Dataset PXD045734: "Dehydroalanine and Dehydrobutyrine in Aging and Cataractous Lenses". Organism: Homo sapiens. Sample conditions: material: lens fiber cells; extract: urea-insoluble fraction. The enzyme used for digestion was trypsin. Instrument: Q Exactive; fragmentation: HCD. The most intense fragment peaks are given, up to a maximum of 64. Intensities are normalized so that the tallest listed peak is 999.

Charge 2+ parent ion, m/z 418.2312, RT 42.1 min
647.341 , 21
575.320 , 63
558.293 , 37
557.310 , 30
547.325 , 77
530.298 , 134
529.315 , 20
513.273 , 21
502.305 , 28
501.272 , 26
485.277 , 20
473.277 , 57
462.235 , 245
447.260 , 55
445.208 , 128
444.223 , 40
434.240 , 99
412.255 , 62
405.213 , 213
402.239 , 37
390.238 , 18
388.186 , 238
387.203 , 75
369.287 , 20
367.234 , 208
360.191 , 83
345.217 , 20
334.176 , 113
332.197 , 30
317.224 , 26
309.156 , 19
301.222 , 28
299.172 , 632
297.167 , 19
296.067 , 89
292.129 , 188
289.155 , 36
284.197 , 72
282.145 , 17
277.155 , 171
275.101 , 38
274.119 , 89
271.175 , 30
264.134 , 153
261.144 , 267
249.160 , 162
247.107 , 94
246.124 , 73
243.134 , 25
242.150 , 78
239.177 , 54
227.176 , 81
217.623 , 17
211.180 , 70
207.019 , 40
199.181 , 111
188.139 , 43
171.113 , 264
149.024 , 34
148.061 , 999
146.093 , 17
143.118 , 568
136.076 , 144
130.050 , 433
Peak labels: 148.06 y1 | 261.14 y2 | 171.11 b2 | 299.17 b3 | 462.24 b4 | 575.32 b5 | 130.05 y1-H2O | 243.13 y2-H2O | 647.34 y5-H2O | 282.15 b3-NH3 | 444.22 b4-H2O | 445.21 b4-NH3 | 557.31 b5-H2O | 558.29 b5-NH3 | 143.12 a2 | 271.18 a3 | 434.24 a4 | 547.33 a5 | 199.18 int LL-CO | 227.18 int LL | 242.15 int LQ | 249.16 int YL-CO | 264.13 int QY-CO | 277.16 int YL | 292.13 int QY | 390.24 int YLL | 405.21 int LQY | 136.08 immonium Y
Possible peptides: {"GLQYLLE": "highly likely"}
Modified residues: none
Calculated monoisotopic mass: 834.4487 Da
Error: -1.0 ppm
Intensity explained: 72%
Bonds covered: 5 of 6
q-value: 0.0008
Neutral mass: 834.448 Da